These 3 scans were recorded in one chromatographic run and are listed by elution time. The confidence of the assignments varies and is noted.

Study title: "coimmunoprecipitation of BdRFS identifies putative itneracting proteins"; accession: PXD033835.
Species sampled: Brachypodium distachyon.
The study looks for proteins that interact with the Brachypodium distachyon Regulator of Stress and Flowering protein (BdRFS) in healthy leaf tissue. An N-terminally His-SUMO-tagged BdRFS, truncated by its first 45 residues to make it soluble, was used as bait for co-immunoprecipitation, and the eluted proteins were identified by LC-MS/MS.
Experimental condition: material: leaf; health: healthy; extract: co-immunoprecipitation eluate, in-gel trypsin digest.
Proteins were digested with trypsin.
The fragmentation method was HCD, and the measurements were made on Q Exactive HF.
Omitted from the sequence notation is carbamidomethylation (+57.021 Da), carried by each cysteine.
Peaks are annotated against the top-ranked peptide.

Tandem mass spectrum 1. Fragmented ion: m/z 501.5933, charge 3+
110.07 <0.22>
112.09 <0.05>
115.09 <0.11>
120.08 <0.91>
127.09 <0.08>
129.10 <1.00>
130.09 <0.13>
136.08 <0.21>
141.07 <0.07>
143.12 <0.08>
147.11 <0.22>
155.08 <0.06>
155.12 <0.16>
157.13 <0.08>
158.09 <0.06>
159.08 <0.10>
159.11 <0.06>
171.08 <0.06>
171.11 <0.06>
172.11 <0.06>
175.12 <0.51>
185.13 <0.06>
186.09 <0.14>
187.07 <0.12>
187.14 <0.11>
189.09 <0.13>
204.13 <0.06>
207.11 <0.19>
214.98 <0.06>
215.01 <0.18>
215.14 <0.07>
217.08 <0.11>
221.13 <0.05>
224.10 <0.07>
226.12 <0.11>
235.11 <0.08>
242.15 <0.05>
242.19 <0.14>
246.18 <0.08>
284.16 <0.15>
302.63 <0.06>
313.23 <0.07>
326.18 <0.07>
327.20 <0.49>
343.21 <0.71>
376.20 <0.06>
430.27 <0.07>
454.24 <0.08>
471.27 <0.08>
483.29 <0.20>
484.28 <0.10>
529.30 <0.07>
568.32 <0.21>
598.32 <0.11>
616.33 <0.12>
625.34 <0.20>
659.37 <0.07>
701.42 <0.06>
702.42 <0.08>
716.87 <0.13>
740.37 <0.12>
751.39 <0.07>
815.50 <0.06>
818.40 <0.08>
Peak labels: 175.12 [y1+], 343.21 [y3+], 172.11 [y3++], 471.27 [y4+], 568.32 [y5+], 625.34 [y6+], 740.37 [y7+], 242.19 [b2+], 313.23 [b3+], 529.30 [b5+], 616.33 [b6+], 158.09 [y1-NH3+], 326.18 [y3-NH3+], 454.24 [y4-NH3+], 598.32 [b6-H2O+], 112.09 [imm(R-NH3)], 120.08 [imm(F)]
Putative peptide: KIASESFDGPQPAR (0.75); none of these (0.25)

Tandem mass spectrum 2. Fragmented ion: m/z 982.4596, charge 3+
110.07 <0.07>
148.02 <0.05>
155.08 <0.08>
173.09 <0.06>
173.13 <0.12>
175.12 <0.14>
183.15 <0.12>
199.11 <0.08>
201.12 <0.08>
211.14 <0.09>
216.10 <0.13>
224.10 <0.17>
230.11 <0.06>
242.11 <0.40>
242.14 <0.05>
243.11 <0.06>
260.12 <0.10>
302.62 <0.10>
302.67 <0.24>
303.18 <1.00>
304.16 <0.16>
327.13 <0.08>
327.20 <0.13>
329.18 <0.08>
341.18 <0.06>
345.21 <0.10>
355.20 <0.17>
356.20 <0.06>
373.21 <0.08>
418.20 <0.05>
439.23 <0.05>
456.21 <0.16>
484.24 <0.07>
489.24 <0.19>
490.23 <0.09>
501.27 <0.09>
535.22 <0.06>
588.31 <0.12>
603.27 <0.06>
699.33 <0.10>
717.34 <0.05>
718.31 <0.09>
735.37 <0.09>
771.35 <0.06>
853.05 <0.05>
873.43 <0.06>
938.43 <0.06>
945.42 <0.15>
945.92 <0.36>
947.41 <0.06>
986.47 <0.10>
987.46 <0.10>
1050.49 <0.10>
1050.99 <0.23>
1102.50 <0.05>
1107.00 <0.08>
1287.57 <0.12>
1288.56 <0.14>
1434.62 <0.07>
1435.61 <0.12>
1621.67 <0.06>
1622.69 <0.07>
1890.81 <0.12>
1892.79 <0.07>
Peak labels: 175.12 [y1+], 303.18 [y2+], 418.20 [y3+], 489.24 [y4+], 588.31 [y5+], 735.37 [y6+], 987.46 [y8+], 1102.50 [y9+], 1288.56 [y11+], 1435.61 [y12+], 718.31 [y12++], 1621.67 [y14+], 1890.81 [y17+], 945.92 [y17++], 1050.99 [y19++], 173.09 [b2+], 260.12 [b3+], 373.21 [b4+], 501.27 [b5+], 1107.00 [y20-NH3++], 155.08 [b2-H2O+], 242.11 [b3-H2O+], 355.20 [b4-H2O+], 484.24 [b5-NH3+], 699.33 [b7-NH3+], 345.21 [a4+], 173.13 [internal SL-CO], 183.15 [internal PL-CO], 199.11 [internal PT], 201.12 [internal SL], 211.14 [internal PL], 216.10 [internal NT], 243.11 [internal QN], 329.18 [internal SLQ], 341.18 [internal PTAA], 456.21 [internal PTAAD], 110.07 [imm(H)]
Putative peptide: ATSLQNTEPLPTAADFGEDN(deam)HFVADQR (0.85); none of these (0.15)
Share of listed intensity explained: 69% | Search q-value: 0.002

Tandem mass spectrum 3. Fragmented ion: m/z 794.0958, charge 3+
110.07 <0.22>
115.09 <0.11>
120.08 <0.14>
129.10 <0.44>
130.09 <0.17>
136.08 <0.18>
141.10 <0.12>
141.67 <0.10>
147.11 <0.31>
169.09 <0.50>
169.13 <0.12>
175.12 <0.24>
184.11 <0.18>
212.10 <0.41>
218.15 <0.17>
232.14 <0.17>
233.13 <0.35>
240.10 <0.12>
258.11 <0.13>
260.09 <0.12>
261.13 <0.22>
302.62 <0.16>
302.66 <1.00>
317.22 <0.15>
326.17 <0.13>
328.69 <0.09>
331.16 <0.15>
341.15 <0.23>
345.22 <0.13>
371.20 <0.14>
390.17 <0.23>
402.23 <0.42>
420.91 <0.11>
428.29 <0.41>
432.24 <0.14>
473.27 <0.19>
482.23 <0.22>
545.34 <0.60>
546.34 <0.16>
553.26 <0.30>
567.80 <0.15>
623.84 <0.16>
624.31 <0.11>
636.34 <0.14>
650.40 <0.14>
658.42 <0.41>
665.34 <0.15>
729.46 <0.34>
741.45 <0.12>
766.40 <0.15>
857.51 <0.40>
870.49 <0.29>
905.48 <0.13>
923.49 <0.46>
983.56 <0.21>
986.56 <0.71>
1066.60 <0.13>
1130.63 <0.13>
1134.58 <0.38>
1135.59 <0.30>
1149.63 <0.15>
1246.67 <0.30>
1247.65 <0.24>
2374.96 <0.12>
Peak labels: 175.12 [y1+], 232.14 [y2+], 345.22 [y3+], 545.34 [y5+], 658.42 [y6+], 729.46 [y7+], 857.51 [y8+], 986.56 [y9+], 1149.63 [y10+], 1246.67 [y11+], 623.84 [y11++], 650.40 [b6+], 923.49 [b9+], 1134.58 [b11+], 567.80 [b11++], 905.48 [b9-H2O+], 390.17 [internal PYE], 110.07 [imm(H)], 136.08 [imm(Y)]
Putative peptide: KSLHAIN(deam)GTPNPYEQAISIIGR (0.90)
Share of listed intensity explained: 36%